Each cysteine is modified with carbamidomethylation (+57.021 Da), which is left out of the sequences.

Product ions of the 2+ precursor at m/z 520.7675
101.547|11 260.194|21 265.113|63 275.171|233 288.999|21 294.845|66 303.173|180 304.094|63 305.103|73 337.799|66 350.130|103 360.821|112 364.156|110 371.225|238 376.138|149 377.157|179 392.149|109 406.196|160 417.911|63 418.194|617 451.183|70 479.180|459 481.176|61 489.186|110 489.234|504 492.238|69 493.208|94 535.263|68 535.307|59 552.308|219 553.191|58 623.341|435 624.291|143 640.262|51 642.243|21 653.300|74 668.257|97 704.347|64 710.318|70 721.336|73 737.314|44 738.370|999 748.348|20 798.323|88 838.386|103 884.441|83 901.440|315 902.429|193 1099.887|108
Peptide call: [Delta:H(2)C(2)]-LYDAYELK
Estimated confidence: 90%
Modified residues: an acetaldehyde adduct on the N-terminus; Mass error: -2.1 ppm; Backbone bonds with an ion: 5 of 7; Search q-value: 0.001; Species: Homo sapiens; Stretches of unproven order: Y5-E6, L7-K8
Annotation: 260.19: y2, 275.17: a2, 303.17: b2, 371.23: y3-18, 406.20: int. YEL, 418.19: b3, 479.18: int. DAYE, 489.23: b4, 552.31: y4, 623.34: y5, 721.34: y6-17, 738.37: y6, 901.44: y7

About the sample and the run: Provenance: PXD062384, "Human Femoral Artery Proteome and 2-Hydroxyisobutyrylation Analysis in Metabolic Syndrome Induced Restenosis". The analysed material came from Homo sapiens. Digestion: trypsin. Source instrument: timsTOF Pro. Fragment peaks have been charge-reduced to 1+ wherever their charge could be determined.